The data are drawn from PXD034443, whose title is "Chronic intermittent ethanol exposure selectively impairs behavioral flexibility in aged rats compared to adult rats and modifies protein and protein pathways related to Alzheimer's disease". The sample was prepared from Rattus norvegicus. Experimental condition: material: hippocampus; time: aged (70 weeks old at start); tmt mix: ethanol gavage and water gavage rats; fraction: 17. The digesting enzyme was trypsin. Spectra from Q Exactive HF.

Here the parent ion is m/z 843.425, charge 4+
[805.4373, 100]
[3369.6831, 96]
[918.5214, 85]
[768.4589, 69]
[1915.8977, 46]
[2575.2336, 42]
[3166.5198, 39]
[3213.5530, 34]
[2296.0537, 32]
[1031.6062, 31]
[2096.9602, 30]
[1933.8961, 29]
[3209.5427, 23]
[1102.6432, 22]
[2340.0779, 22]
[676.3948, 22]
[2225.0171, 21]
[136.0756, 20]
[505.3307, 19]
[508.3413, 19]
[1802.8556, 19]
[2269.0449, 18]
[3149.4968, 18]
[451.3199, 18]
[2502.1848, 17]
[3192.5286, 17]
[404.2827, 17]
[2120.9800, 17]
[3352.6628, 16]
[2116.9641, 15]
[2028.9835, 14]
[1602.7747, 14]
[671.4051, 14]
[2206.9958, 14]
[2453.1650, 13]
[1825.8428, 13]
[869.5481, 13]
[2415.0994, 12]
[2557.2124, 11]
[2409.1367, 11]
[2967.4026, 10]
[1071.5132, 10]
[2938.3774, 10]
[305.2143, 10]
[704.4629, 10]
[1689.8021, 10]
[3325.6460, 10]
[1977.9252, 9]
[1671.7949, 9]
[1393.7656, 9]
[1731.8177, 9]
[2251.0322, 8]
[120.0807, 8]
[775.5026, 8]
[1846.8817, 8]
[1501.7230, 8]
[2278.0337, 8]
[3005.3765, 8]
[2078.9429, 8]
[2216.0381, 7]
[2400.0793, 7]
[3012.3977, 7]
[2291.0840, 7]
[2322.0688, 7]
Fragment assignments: immonium Y 136.0756 | whole tag 305.2143 | b1 404.2827 | y1 451.3199 | b2 505.3307 | y2 508.3413 | y3 671.4051 | b4 676.3948 | y4 768.4589 | b5 805.4373 | b6 918.5214 | b7 1031.6062 | b8 1102.6432 | b10 1393.7656 | y15 1846.8817 | y16 1977.9252 | b17 2120.9800 | b18-H2O 2216.0381 | y18-H2O 2251.0322 | y18 2269.0449 | b19 2291.0840 | y19-H2O 2322.0688 | y19 2340.0779 | y20 2453.1650 | b21 2502.1848 | y25 2967.4026
Peptide matches: {"(+304.21)-VTNGELLAQYMAEAASELGPNTPYGK(+304.21), carrying a calcium ion in place of two protons (+37.947 Da) at an undetermined site": 0.90}
Taxon: Rattus norvegicus; Precursor neutral mass: 3369.671 Da